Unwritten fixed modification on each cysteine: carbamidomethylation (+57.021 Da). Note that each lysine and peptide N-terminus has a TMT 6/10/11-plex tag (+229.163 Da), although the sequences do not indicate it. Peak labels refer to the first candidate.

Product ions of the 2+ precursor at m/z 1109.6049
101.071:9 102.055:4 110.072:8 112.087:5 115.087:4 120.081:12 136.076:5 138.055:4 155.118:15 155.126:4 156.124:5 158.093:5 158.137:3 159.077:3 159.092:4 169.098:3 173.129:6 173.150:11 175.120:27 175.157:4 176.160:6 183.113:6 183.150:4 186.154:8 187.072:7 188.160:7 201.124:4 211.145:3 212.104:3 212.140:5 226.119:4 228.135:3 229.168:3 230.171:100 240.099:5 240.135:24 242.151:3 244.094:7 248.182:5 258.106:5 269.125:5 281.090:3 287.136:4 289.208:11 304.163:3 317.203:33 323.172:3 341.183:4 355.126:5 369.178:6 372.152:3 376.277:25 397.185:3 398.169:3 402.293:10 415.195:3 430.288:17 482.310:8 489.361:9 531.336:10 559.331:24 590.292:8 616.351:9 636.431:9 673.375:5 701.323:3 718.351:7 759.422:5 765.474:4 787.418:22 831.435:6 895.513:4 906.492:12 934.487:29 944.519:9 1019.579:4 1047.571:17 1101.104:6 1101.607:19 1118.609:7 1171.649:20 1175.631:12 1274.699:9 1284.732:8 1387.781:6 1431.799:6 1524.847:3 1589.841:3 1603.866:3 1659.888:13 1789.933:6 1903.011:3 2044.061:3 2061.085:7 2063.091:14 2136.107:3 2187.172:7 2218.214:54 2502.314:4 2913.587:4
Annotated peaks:
- 175.120: y1
- 304.163: y2
- 590.292: y5
- 718.351: y6
- 831.435: y7
- 944.519: y8
- 1171.649: y11
- 1284.732: y12
- 1431.799: y13
- 1659.888: y16
- 317.203: b1
- 430.288: b2
- 559.331: b3
- 616.351: b4
- 673.375: b5
- 787.418: b6
- 934.487: b7
- 1047.571: b8
- 1118.609: b9
- 1175.631: b10
- 1274.699: b11
- 1387.781: b12
- 158.093: y1-NH3
- 287.136: y2-NH3
- 415.195: y3-NH3
- 701.323: y6-NH3
- 289.208: a1
- 402.293: a2
- 531.336: a3
- 759.422: a6
- 906.492: a7
- 1019.579: a8
- 1101.104: prec-NH3++
- 2218.214: prec
- 228.135: int(AGV)
- 242.151: int(IAG)
- 244.094: int(EGG)
- 101.071: Imm-Q
- 102.055: Imm-E
- 112.087: Imm-R-NH3
- 120.081: Imm-F
- 230.171: cleaved tag
Peptide call: SLEGGNFIAGVLIQGTQER (confidence 0.99)
Modified residues: only the fixed ones | Chemical formula: C94[13C]4H161N26[15N]O31 | Theoretical neutral mass: 2217.1956 Da | Precursor error: -0.2 ppm | Bond coverage: 16 of 18 | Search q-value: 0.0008 | Protein match: Epiplakin (EPPK1, P58107) | Precursor neutral mass: 2217.195 Da

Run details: Biological source: Homo sapiens. Sample conditions: strain: iPSC line with NKX2-1 GFP and SFTPC tdTomato reporters; material: iPSC-derived alveolar epithelial type 2 cells; genotype: doxycycline-inducible KRAS G12D in AAVS1; extract: whole proteome; tmt mix: doxycycline vs vehicle. Cleaved with trypsin. The experiment used Q Exactive HF-X as its mass spectrometer. Fragments with a clear isotope pattern were recalculated as singly charged ions.